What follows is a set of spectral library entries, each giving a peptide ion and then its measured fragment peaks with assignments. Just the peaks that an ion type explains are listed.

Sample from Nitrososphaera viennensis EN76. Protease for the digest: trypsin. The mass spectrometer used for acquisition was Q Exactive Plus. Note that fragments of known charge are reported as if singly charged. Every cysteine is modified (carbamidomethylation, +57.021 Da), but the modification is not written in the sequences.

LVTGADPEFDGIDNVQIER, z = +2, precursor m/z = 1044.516
159.076	710 [int. TG]
175.119	629 [y(1)]
185.165	1573 [a(2)]
199.107	186 [int. PE-CO]
201.123	127 [int. VT]
213.160	1342 [b(2)]
227.102	792 [int. PE]
230.113	847 [int. TGA]
244.092	168 [int. GAD]
304.161	820 [y(2)]
314.207	508 [b(3)]
342.129	247 [int. DPE]
345.140	4956 [int. TGAD]
353.217	199 [b(4)-H2O]
374.171	178 [int. PEF]
414.269	159 [a(5)]
417.246	421 [y(3)]
442.267	283 [b(5)]
489.198	706 [int. DPEF]
539.283	396 [b(6)-H2O]
545.304	959 [y(4)]
557.293	665 [b(6)]
644.372	172 [y(5)]
758.418	1300 [y(6)]
873.443	1608 [y(7)]
986.534	129 [y(8)]
1158.573	2050 [y(10)]
1305.638	2078 [y(11)]
1434.684	360 [y(12)]
1531.740	10000 [y(13)]
1646.764	1335 [y(14)]
1774.814	277 [y(16)]
1875.881	296 [y(17)]
Conf.: very strong, 99%